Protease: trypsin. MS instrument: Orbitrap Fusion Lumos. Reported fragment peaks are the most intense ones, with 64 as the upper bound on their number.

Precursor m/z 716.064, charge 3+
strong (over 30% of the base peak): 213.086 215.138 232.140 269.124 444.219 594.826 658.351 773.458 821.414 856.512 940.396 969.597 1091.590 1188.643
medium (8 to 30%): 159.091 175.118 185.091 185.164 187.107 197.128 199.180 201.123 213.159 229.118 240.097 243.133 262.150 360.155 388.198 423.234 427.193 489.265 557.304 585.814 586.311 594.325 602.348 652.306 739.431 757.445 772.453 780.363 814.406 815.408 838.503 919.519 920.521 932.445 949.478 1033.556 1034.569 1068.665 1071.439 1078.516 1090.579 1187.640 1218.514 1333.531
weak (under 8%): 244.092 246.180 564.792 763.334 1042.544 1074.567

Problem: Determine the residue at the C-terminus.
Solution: Residue: arginine (R).

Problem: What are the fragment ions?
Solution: 175.118 [y(1)]; 232.140 [y(2)]; 427.193 [y(4)-NH3]; 444.219 [y(4)]; 557.304 [y(5)]; 658.351 [y(6)]; 739.431 [b(7)-H2O]; 757.445 [b(7)]; 821.414 [y(7)]; 838.503 [b(8)-H2O]; 856.512 [b(8)]; 932.445 [y(8)-NH3]; 949.478 [y(8)]; 969.597 [b(9)]; 1068.665 [b(10)]; 1078.516 [y(9)]

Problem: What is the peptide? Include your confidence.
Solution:
1. KLALETTVLVEQYTLPDGR, probability 0.99